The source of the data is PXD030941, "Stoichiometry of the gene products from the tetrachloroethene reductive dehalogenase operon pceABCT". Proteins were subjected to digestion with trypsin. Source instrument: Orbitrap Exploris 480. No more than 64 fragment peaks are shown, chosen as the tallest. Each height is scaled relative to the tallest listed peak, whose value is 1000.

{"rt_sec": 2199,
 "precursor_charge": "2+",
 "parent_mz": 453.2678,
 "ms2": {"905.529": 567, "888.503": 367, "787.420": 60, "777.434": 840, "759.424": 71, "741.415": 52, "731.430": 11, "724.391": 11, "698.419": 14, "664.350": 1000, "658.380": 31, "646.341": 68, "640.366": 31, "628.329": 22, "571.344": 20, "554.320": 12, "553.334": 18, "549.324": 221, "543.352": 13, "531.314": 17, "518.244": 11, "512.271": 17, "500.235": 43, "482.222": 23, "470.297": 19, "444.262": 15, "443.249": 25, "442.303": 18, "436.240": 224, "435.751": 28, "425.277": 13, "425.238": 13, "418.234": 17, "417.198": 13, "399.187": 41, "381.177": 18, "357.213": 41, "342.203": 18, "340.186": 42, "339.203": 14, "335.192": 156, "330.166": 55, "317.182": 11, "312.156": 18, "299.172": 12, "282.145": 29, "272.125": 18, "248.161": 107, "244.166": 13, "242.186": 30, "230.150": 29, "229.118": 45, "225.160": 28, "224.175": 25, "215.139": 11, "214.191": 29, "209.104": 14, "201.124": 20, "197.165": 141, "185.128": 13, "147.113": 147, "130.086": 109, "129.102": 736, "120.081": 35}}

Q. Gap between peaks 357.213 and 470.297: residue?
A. The spacing comes out at 113.084. That corresponds to leucine or isoleucine (L/I), residue mass 113.084.

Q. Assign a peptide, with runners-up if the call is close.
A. KIDITSTK
Conf.: 99%

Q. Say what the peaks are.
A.
mz,ion
664.35,y6+
777.43,y7+
129.10,y1-H2O+
905.53,parent+
436.24,y4+
549.32,y5+
335.19,y3+
147.11,y1+
130.09,y1-NH3+
248.16,y2+
759.42,b7+
646.34,y6-H2O+
330.17,internal DIT
741.42,b7-H2O+
229.12,internal ID
340.19,b3-NH3+
357.21,b3+
658.38,b6+
640.37,b6-H2O+
242.19,b2+
214.19,a2+
230.15,y2-H2O+
225.16,b2-NH3+
224.18,b2-H2O+
443.25,internal IDIT
571.34,b5+
201.12,internal ID-CO
470.30,b4+
342.20,internal IDI
312.16,internal DIT-H2O
553.33,b5-H2O+
442.30,a4+
418.23,y4-H2O+
531.31,y5-H2O+
444.26,parent-H2O++
339.20,b3-H2O+
543.35,a5+
417.20,internal DITS
554.32,b5-NH3+
215.14,internal IT
731.43,a7+
317.18,y3-H2O+

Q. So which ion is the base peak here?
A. The ion y6+ accounts for m/z 664.350: the last 6 residues (DITSTK), charge 1+.